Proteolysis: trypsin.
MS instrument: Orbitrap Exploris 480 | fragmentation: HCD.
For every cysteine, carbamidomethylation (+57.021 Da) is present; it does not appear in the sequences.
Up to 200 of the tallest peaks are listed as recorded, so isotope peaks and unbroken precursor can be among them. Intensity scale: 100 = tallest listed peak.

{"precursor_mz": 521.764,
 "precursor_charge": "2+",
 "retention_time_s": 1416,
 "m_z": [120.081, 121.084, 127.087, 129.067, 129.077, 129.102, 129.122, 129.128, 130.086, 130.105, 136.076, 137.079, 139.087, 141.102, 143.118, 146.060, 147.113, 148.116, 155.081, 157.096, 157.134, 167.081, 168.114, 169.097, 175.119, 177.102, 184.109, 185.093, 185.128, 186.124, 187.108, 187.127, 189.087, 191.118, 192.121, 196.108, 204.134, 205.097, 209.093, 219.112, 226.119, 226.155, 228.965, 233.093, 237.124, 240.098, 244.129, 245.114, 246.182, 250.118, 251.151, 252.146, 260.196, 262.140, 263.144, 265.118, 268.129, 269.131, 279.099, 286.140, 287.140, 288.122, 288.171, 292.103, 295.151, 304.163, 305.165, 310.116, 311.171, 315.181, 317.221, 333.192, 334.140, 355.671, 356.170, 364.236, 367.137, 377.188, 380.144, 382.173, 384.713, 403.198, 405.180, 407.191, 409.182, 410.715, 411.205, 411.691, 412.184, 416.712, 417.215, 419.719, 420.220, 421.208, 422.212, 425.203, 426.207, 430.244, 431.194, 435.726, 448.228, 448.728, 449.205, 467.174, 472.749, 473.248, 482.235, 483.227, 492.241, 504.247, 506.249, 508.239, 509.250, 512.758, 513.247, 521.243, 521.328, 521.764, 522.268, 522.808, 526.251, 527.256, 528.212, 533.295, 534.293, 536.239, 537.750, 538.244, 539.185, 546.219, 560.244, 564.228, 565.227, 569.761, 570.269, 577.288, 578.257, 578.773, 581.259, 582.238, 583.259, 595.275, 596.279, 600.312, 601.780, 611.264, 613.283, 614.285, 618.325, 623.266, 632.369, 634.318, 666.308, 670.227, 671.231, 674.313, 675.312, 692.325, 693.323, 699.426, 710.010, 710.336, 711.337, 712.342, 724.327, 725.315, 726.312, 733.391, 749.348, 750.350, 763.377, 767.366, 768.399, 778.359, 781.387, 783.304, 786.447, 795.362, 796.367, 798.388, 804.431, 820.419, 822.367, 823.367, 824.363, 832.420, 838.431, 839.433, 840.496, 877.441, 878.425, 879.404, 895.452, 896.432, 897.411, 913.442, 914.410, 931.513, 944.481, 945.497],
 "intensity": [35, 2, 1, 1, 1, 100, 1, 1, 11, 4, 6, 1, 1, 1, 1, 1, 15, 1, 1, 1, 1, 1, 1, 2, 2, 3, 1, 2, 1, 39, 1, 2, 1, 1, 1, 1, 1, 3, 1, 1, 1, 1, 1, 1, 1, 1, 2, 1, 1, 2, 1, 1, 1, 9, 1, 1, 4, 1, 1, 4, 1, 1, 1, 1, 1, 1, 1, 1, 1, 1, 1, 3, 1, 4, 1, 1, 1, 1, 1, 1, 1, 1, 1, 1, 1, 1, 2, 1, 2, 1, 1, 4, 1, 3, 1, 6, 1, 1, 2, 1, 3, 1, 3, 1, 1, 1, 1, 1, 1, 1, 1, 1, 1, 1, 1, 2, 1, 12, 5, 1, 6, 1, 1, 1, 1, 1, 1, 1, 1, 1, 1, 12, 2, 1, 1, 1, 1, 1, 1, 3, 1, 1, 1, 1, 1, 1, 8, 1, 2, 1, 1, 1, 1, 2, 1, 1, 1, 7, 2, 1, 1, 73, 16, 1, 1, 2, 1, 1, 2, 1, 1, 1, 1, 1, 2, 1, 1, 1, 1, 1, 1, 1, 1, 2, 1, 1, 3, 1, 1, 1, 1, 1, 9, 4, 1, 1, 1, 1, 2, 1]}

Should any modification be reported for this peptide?
Negative.

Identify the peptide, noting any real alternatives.
1. FGKPSTYDK, very strong

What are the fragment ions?
m/z 120.081: Imm-F
m/z 121.084: Imm-F isotope
m/z 129.102: y1-H2O
m/z 130.086: y1-NH3
m/z 136.076: Imm-Y
m/z 137.079: Imm-Y isotope
m/z 147.113: y1
m/z 148.116: y1 isotope
m/z 157.096: int. PS-CO
m/z 167.081: int. PS-H2O
m/z 177.102: a2
m/z 185.093: int. PS
m/z 186.124: int. GK
m/z 187.127: int. GK isotope
m/z 189.087: int. ST
m/z 205.097: b2
m/z 226.155: int. KP
m/z 237.124: int. TY-CO
m/z 244.129: y2-H2O
m/z 245.114: y2-NH3
m/z 262.140: y2
m/z 263.144: y2 isotope
m/z 265.118: int. TY
m/z 268.129: int. PST-H2O
m/z 269.131: int. PST-H2O isotope
m/z 279.099: int. YD
m/z 286.140: int. PST
m/z 287.140: int. PST isotope
m/z 315.181: b3-H2O
m/z 333.192: b3
m/z 355.671: y6 2+
m/z 356.170: y6 2+ isotope
m/z 380.144: int. TYD
m/z 407.191: y3-H2O
m/z 410.715: y7-H2O 2+
m/z 411.205: y7-NH3 2+
m/z 419.719: y7 2+
m/z 420.220: y7 2+ isotope
m/z 425.203: y3
m/z 426.207: y3 isotope
m/z 430.244: b4
m/z 448.228: y8 2+
m/z 448.728: y8 2+ isotope
m/z 449.205: int. PSTY
m/z 467.174: int. STYD
m/z 508.239: y4-H2O
m/z 512.758: precursor-H2O 2+
m/z 513.247: precursor-NH3 2+
m/z 521.764: precursor 2+
m/z 522.268: precursor 2+ isotope
m/z 526.251: y4
m/z 527.256: y4 isotope
m/z 564.228: int. PSTYD
m/z 565.227: int. PSTYD isotope
m/z 595.275: y5-H2O
m/z 596.279: y5-H2O isotope
m/z 600.312: b6-H2O
m/z 613.283: y5
m/z 614.285: y5 isotope
m/z 618.325: b6
m/z 692.325: y6-H2O
m/z 693.323: y6-H2O isotope
m/z 710.336: y6
m/z 711.337: y6 isotope
m/z 712.342: y6 2nd isotope
m/z 763.377: b7-H2O
m/z 781.387: b7
m/z 820.419: y7-H2O
m/z 838.431: y7
m/z 839.433: y7 isotope
m/z 877.441: y8-H2O
m/z 878.425: y8-NH3
m/z 895.452: y8

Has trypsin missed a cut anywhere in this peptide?
Missed cleavages: none.

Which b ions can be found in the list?
b2, b3, b4, b6 and b7.